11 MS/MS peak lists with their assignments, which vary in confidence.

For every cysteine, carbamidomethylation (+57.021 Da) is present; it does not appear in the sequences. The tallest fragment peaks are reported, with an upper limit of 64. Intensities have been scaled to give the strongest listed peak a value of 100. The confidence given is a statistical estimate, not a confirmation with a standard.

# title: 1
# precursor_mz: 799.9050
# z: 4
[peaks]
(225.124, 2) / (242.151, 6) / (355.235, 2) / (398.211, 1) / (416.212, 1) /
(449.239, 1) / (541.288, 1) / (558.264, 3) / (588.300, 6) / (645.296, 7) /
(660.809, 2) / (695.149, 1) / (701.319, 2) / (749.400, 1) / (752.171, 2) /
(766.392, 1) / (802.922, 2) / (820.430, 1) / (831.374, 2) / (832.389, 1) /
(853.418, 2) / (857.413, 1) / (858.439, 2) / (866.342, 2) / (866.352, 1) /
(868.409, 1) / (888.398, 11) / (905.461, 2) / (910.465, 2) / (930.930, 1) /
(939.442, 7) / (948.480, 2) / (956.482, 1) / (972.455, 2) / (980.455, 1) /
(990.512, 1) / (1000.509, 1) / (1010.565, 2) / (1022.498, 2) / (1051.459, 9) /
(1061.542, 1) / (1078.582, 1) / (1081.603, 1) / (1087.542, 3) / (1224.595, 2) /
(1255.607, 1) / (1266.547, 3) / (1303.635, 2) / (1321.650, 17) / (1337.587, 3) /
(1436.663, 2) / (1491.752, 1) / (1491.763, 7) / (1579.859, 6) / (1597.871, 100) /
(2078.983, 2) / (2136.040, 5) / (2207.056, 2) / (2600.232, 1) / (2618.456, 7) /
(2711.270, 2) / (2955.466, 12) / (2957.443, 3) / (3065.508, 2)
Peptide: IQLLQHEQAGGDSSQIGLPHSSLVSSEHGGK (possible)
Neutral mass: 3195.591 Da
Matched peaks:
398.211 y4
701.319 y7
1000.509 y10
1087.542 y11
1224.595 y12
1321.650 y13
1491.752 y15
802.922 y16(2+)
910.465 y18(2+)
2078.983 y21
2136.040 y22
2207.056 y23
2955.466 y29
242.151 b2
355.235 b3
853.418 b16(2+)
1303.635 y13-18
858.439 y17-17(2+)
2711.270 y27-18
3065.508 y30-18
225.124 b2-17
416.212 internal-SSQI

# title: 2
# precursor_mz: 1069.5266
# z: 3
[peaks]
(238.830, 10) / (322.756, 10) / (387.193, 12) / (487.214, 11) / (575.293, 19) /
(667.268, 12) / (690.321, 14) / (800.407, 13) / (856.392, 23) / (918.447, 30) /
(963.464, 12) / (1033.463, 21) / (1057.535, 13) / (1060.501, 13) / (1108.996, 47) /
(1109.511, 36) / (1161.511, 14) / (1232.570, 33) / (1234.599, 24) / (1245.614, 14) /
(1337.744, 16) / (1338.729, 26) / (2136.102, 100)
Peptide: LTLAEFISLPMGTVENQQAQDIDDDWVR isolated at M+2 (probable)
Molecular formula: C140H218N36O48S | Backbone bonds with an ion: 7 of 27 | Neutral mass: 3205.558 Da (M+2 peak)
Matched peaks:
575.293 y4
690.321 y5
918.447 y7
1033.463 y8
1161.511 y9
1232.570 y10
1108.996 y19(2+)

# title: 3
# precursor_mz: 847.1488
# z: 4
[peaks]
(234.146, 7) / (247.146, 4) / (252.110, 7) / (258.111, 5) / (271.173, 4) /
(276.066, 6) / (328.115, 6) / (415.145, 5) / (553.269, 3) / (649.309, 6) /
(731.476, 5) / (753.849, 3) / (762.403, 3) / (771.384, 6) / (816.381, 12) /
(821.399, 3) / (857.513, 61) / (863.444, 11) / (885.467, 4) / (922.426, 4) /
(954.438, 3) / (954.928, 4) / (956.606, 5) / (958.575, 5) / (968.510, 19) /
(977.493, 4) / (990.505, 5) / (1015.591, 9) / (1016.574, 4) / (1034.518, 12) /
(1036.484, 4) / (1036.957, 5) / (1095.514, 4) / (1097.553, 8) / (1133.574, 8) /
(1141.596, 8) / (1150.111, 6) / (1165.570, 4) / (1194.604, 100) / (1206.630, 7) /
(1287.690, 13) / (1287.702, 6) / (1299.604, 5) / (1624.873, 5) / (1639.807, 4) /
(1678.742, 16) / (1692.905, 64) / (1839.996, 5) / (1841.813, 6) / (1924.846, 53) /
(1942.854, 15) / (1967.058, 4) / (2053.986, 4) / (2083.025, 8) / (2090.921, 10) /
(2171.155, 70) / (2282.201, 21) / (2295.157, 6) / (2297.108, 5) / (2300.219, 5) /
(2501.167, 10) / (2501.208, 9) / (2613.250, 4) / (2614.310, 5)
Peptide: NHSLDVESSTIHDAGDYTFVPEGYTQTLSAK isolated at M+3 (probable)
Molecular formula: C147H220N38O54 | Backbone bonds with an ion: 9 of 30 | Neutral mass: 3384.566 Da (M+3 peak)
Matched peaks:
968.510 y9
1097.553 y10
1194.604 y11
2501.208 y23
252.110 b2
753.849 b14(2+)
1678.742 b16
1841.813 b17
1942.854 b18
762.403 y14-18(2+)
1924.846 b18-18
1036.957 b19-17(2+)

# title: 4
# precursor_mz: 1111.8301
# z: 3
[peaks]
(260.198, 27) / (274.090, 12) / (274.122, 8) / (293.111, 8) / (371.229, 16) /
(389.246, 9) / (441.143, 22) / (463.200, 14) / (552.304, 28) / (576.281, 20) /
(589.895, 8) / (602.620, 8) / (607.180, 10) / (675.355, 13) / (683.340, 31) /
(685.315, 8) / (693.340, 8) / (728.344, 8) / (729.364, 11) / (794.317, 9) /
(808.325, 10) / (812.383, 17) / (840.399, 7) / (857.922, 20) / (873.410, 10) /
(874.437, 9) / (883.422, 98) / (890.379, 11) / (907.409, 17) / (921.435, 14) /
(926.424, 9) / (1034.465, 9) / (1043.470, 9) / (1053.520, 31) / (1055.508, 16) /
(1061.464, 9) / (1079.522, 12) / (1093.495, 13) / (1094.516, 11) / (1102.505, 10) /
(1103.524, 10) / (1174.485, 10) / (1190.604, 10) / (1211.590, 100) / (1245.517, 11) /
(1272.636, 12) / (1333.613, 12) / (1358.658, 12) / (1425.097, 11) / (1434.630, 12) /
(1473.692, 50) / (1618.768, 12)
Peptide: VNGCYEALSGGSTTEGFEDFTGGIAEMYELK isolated at M+1 (probable)
Molecular formula: C144H214N34O53S2 | Backbone bonds with an ion: 12 of 30 | Neutral mass: 3332.468 Da (M+1 peak)
Matched peaks:
260.198 y2
389.246 y3
552.304 y4
683.340 y5
812.383 y6
883.422 y7
1053.520 y9
1211.590 y11
1358.658 y12
1473.692 y13
794.317 b7
907.409 b8
371.229 y3-18
728.344 y13-18(2+)
890.379 b8-17
293.111 internal-YE

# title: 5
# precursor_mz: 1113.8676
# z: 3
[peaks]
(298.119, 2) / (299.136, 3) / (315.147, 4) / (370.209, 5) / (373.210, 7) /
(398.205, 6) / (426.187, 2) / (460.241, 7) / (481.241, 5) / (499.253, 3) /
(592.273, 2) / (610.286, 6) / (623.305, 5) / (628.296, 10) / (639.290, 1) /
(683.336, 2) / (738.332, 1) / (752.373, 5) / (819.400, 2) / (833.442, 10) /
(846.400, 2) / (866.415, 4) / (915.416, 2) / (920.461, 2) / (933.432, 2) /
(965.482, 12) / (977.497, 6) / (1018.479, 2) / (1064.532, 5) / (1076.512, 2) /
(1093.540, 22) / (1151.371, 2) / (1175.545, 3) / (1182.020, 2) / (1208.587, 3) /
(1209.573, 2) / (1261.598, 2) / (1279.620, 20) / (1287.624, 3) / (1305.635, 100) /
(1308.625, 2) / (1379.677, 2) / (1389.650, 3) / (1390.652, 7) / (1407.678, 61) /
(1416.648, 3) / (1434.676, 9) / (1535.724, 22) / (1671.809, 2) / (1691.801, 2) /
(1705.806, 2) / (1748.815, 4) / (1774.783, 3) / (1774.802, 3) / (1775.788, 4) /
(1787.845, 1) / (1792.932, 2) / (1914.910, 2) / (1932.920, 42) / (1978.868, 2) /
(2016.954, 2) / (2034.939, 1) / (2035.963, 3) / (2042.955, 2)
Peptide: no peptide assigned
Neutral mass: 3338.581 Da

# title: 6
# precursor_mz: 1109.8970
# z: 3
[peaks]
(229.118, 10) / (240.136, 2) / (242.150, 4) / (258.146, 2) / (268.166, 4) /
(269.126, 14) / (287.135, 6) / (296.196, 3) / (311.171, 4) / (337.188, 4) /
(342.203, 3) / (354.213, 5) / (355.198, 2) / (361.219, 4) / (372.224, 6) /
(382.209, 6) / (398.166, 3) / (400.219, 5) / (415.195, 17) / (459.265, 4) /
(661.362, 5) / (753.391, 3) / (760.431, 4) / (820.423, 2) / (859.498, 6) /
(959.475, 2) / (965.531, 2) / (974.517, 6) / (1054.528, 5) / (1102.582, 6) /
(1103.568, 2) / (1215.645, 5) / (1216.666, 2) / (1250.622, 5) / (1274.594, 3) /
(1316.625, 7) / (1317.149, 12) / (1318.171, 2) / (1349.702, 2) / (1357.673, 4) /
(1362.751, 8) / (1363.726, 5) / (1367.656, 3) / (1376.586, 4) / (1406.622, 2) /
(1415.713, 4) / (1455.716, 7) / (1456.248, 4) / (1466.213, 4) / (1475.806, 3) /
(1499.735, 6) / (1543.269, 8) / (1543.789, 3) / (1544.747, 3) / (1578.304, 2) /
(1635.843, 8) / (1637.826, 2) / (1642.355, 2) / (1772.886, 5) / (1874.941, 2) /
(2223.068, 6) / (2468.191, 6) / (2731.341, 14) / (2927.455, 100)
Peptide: AGISAPVVYFVDYATHCIFLQDVVNSVSVR isolated at M+1 (confident)
Molecular formula: C152H232N38O44S | Backbone bonds with an ion: 18 of 29 | Neutral mass: 3326.669 Da (M+1 peak)
Matched peaks:
361.219 y3
661.362 y6
760.431 y7
859.498 y8
974.517 y9
1102.582 y10
1362.751 y12
1475.806 y13
1635.843 y14
1772.886 y15
1054.528 y18(2+)
2223.068 y19
1316.625 y22(2+)
2731.341 y23
1415.713 y24(2+)
2927.455 y25
1499.735 y26(2+)
1543.269 y27(2+)
242.150 b3
400.219 b5
2468.191 b22
1357.673 y23-17(2+)
1455.716 y25-17(2+)
311.171 b4-18
382.209 b5-18
372.224 a5
1103.568 p-18(3+)
258.146 internal-GIS
268.166 internal-APV
296.196 internal-PVV
355.198 internal-SAPV

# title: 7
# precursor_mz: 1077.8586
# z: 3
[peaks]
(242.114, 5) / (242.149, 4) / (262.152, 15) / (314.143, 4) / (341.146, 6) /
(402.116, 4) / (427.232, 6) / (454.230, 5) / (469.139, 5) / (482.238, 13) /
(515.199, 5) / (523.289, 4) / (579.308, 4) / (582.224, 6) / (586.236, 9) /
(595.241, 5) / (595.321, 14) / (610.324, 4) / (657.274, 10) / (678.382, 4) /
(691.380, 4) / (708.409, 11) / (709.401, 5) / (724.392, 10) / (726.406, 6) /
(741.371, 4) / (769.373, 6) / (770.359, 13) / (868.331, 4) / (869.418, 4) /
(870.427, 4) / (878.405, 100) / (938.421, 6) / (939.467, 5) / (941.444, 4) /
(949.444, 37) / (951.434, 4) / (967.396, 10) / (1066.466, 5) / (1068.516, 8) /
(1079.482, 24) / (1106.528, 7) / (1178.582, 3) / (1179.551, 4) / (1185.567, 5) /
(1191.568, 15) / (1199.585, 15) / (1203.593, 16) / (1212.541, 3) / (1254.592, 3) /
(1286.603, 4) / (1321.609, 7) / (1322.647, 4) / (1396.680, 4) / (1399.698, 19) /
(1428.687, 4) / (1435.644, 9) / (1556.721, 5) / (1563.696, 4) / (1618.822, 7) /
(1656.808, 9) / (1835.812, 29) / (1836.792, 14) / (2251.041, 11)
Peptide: NAAGILSVPSESTGPITAQDEIEAPSVSMDSR isolated at M+2 (probable)
Molecular formula: C134H221N37O53S | Backbone bonds with an ion: 10 of 31 | Neutral mass: 3230.554 Da (M+2 peak)
Matched peaks:
262.152 y2
595.241 y5
878.405 y8
949.444 y9
1191.568 y11
1435.644 y13
1563.696 y14
314.143 b4
427.232 b5
726.406 b8
523.289 b6-17
610.324 b7-17
708.409 b8-18
709.401 b8-17
242.149 internal-AGI

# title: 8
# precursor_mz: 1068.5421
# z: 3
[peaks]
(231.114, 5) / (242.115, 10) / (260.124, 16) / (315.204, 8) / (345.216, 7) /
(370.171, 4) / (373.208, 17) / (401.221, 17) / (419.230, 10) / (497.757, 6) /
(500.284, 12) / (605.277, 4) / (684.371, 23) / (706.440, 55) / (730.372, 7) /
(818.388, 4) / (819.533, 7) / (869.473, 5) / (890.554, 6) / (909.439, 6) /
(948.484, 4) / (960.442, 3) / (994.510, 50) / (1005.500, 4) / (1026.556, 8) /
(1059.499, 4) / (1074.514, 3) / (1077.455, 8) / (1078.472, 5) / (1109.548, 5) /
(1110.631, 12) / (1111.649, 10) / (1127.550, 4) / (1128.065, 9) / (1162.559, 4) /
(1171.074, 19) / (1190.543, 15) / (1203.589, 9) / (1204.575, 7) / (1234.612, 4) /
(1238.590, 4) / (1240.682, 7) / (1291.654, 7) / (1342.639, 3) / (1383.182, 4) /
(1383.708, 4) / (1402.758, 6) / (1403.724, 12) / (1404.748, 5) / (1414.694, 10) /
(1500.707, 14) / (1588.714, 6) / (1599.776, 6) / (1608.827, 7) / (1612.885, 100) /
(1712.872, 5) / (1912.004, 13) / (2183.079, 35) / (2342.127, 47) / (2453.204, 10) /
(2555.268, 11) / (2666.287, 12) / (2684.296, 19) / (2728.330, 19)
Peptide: AVFTVETISAGQGEVLVYVEDPAGHREEAK isolated at M+2 (probable)
Molecular formula: C141H221N37O48 | Backbone bonds with an ion: 12 of 29 | Neutral mass: 3202.604 Da (M+2 peak)
Matched peaks:
994.510 y9
497.757 y9(2+)
1109.548 y10
1238.590 y11
1500.707 y13
1599.776 y14
1712.872 y15
2183.079 y20
1127.550 y21(2+)
1171.074 y22(2+)
2555.268 y24
2684.296 y25
1342.639 y25(2+)
419.230 b4
1162.559 y22-17(2+)
2666.287 y25-18
1383.182 y26-18(2+)
1383.708 y26-17(2+)
401.221 b4-18
500.284 b5-18
730.372 b7-18
373.208 internal-TISA

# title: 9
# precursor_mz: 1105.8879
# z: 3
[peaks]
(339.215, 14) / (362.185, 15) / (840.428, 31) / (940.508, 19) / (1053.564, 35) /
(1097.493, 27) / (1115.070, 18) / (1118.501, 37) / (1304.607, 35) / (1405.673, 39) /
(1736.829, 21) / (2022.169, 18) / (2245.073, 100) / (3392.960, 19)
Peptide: LTVNSQQLSVPEIINCLTSVYDGLEQEHK isolated at M+1 (unlikely); alternatively LTVN[+0.9840]SQQLSVPEIINCLTSVYDGLEQEHK (unlikely); alternatively LTVNSQ[+0.9840]QLSVPEIINCLTSVYDGLEQEHK (unlikely); alternatively LTVNSQQ[+0.9840]LSVPEIINCLTSVYDGLEQEHK (unlikely)
Deamidation and a 13C precursor both add about 1 Da.
Neutral mass: 3314.642 Da (M+1 peak)
Matched peaks (first sequence):
840.428 y7
1118.501 y9
1304.607 y11
1405.673 y12
2245.073 y19
1053.564 b10-17

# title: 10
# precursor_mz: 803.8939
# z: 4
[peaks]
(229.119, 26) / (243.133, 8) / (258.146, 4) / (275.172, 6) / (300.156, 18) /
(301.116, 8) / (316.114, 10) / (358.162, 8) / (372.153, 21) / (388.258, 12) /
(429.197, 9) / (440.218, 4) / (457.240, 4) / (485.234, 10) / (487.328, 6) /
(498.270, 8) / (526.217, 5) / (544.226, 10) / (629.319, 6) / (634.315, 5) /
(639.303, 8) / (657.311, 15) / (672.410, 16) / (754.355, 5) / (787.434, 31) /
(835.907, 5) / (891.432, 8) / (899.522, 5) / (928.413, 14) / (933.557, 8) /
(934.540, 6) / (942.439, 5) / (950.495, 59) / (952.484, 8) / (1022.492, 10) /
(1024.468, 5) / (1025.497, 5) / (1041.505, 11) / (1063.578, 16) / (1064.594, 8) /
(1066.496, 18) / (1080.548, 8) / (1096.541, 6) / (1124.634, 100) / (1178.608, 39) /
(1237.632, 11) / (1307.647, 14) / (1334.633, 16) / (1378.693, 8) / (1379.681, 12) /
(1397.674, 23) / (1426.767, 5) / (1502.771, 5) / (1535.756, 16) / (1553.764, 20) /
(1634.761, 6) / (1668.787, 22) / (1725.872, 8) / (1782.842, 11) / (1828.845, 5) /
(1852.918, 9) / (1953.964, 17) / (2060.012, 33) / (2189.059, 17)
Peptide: unassigned
Neutral mass: 3211.546 Da

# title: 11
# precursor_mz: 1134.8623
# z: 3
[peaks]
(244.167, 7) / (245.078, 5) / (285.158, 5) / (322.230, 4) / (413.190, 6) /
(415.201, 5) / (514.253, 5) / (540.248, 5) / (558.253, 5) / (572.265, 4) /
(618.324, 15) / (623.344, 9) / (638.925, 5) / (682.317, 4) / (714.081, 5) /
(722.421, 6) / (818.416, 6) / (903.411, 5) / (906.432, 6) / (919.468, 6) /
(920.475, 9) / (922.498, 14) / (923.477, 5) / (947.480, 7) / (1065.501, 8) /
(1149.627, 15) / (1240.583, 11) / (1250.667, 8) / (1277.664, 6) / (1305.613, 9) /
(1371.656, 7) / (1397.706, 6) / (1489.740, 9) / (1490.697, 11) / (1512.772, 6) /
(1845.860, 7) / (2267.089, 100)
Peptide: LNGCYEALSGGTTTEGFEDFTGGIAEVHELPK isolated at M+3 (likely); alternatively LN[+0.9840]GCYEALSGGTTTEGFEDFTGGIAEVHELPK isolated at M+2 (unlikely)
Deamidation and a 13C precursor both add about 1 Da.
Neutral mass: 3401.565 Da (M+3 peak)
Matched peaks (first sequence):
244.167 y2
623.344 y5
722.421 y6
922.498 y8
1149.627 y11
1250.667 y12
1512.772 y14
285.158 b3
903.411 b8-18

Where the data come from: The sample was sourced from Danio rerio. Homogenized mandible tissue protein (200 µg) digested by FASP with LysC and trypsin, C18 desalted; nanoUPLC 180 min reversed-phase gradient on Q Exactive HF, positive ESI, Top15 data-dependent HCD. Protease for the digest: trypsin. Instrument = Q Exactive HF. Fragment m/z values are singly charged equivalents where a charge could be assigned, and as recorded otherwise.